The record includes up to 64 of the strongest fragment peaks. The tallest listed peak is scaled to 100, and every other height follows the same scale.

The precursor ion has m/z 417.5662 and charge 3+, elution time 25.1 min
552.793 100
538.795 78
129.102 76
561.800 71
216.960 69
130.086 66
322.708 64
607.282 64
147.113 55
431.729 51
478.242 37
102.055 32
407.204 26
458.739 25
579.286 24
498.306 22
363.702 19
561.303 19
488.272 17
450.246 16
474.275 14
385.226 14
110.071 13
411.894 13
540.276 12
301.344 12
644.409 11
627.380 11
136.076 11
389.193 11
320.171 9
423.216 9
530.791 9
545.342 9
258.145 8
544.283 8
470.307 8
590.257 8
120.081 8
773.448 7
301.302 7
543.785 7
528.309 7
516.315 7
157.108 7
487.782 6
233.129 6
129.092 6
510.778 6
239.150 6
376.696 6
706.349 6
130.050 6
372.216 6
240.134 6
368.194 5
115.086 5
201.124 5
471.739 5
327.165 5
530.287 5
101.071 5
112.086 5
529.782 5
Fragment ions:
  147.113 y1 +K
  545.342 y4 +RLE
  644.409 y5 +V
  322.708 y5++
  773.448 y6 +E
  320.171 b2 +RY
  407.204 b3 +S
  478.242 b4 +A
  607.282 b5 +E
  706.349 b6 +V
  431.729 b7++ +R
  488.272 b8++ +L
  552.793 b9++ +E
  129.102 y1-H2O
  130.086 y1-NH3
  258.145 y2-H2O
  372.216 y3-NH3
  528.309 y4-NH3
  627.380 y5-NH3
  538.795 y9-H2O++
  389.193 b3-H2O
  590.257 b5-NH3
  423.216 b7-NH3++
  543.785 b9-H2O++
  544.283 b9-NH3++
  450.246 a4
  579.286 a5
  411.894 parent-NH3+++
  498.306 int. EVRL
  102.055 imm. E
  112.086 imm. R-NH3
  136.076 imm. Y
Assignment: RYSAEVRLEK
Estimated confidence: 0.99
Error: -0.9 ppm; Share of listed intensity explained: 69%; Cleavages seen: 8 of 9; Measured neutral mass: 1249.677 Da; Stretches of unproven order: R1-Y2

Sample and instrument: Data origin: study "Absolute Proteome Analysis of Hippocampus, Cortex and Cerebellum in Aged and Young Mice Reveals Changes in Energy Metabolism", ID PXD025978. The material is from Mus musculus. Sample conditions: strain: C57BL/10J; extract: SDS lysate, MED FASP LysC and trypsin digest. Proteins were digested with trypsin. Acquisition details: instrument Q Exactive HF, fragmentation HCD.